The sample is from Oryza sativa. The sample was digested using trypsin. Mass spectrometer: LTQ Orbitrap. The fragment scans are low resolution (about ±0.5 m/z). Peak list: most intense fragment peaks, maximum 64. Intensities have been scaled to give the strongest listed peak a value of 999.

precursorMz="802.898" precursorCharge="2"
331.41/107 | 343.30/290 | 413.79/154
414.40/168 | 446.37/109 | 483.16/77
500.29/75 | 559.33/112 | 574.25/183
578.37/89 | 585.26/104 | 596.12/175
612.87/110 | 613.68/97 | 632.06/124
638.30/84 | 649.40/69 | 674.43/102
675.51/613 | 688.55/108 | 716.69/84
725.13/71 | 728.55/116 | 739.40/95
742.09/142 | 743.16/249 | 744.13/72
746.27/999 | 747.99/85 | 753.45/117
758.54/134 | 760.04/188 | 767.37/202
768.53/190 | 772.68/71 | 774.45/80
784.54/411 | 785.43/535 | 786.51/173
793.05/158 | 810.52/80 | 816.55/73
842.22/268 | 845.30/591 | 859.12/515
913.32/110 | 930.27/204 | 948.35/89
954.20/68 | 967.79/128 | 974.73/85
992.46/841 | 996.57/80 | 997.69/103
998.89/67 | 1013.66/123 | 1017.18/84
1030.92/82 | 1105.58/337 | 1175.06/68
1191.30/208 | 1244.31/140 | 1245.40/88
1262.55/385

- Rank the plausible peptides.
  * AADNQLFVATC[Carbamidomethyl]APAR (confidence 0.99)

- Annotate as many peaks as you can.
  343.30 (y3), 414.40 (y4 or y8-H2O++), 483.16 (b5-NH3), 500.29 (b5), 574.25 (y5), 585.26 (a6), 596.12 (b6-NH3), 674.43 (y12++), 675.51 (y6), 746.27 (y7), 767.37 (y14++), 845.30 (y8), 859.12 (b8), 913.32 (b9-NH3), 930.27 (b9), 992.46 (y9), 1105.58 (y10), 1191.30 (b11), 1262.55 (b12)

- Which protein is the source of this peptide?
  Hydrolase, carbon-nitrogen family protein, expressed (LOC_Os03g07910, Q10R10), residues 225 to 239.

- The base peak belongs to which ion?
  m/z 746.27: y7, the last 7 residues (ATCAPAR), charge 1+.